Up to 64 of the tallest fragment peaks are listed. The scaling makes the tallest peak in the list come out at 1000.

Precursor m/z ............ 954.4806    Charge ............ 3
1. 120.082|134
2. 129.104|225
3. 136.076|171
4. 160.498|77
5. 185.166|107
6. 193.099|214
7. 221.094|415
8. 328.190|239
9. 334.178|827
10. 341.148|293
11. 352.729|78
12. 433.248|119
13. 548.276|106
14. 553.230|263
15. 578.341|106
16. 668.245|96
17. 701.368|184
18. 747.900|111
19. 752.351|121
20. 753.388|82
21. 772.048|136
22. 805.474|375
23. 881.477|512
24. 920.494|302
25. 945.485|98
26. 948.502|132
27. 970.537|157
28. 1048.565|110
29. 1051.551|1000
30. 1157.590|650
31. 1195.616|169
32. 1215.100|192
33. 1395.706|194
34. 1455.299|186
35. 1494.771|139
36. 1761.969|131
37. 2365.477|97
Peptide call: GYLVDPDPQDPAVVEAFQN[+0.9840]GAVKGFAR
Assignment confidence: almost certain
Modified residues: deamidation on N19
Neutral mass: 2860.420 Da
Order not shown by the fragments: G1-Y2, P6-D7, P8-D10, P11-V13, E15-A16, G20-V22, K23-R27
Fragment matches:
1. 120.082|134 imm(F)
2. 129.104|225 unassigned
3. 136.076|171 imm(Y)
4. 160.498|77 unassigned
5. 185.166|107 unassigned
6. 193.099|214 a2
7. 221.094|415 b2
8. 328.190|239 int LVD
9. 334.178|827 b3
10. 341.148|293 int DPQ
11. 352.729|78 unassigned
12. 433.248|119 b4
13. 548.276|106 b5
14. 553.230|263 int PDPQD
15. 578.341|106 y5
16. 668.245|96 unassigned
17. 701.368|184 unassigned
18. 747.900|111 y14++
19. 752.351|121 unassigned
20. 753.388|82 unassigned
21. 772.048|136 unassigned
22. 805.474|375 y8
23. 881.477|512 y17++
24. 920.494|302 y9
25. 945.485|98 unassigned
26. 948.502|132 unassigned
27. 970.537|157 unassigned
28. 1048.565|110 y10
29. 1051.551|1000 y20++
30. 1157.590|650 y22++
31. 1195.616|169 y11
32. 1215.100|192 y23++
33. 1395.706|194 y13
34. 1455.299|186 unassigned
35. 1494.771|139 y14
36. 1761.969|131 y17
37. 2365.477|97 unassigned

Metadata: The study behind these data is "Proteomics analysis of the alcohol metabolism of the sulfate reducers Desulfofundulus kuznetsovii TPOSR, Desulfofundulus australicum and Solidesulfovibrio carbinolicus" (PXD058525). Experimental condition: material: cells; genotype: wild type; treatment: electron donor: ethanol; dose: 20 mM; medium: sulfate basal medium with cobalt and vitamin B12; time: mid-exponential phase. The sample was digested using trypsin. MS/MS on Orbitrap Exploris 480, fragmentation by HCD.